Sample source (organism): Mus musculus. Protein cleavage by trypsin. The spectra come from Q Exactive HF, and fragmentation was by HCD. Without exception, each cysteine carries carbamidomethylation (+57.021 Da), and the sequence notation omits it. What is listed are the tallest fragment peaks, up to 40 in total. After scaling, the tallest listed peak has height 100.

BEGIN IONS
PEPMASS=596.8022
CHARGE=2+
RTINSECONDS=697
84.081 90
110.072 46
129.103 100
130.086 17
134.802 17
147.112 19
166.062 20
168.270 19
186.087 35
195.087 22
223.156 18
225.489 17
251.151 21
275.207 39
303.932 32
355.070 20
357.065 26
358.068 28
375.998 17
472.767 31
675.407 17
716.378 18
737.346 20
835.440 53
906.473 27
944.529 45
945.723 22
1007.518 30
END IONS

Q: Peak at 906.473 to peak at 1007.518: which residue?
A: With a residue mass of 101.048, threonine (T) matches the gap of 101.045.

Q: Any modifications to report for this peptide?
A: No, none.

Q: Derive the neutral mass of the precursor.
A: By the relation M = (m/z − 1.00728) × 2, M is 1191.590 Da.

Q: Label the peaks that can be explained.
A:
147.11	y1+ +K
275.21	y2+ +K
675.41	y6+
835.44	y7+ +C
906.47	y8+ +A
1007.52	y9+ +T
186.09	b2+ +AN
129.10	y1-H2O+
130.09	y1-NH3+
84.08	K-NH3 immonium

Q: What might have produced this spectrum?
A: ANTACATLDKK, 99%

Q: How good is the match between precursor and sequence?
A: Theory gives m/z 596.8032; the error is then -1.6 ppm.

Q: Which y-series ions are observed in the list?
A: y1, y2, y6, y7, y8 and y9.

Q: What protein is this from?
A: Myosin, heavy polypeptide 13, skeletal muscle (Myh13, B1AR69), residues 1439 to 1449.

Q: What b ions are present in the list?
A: b2.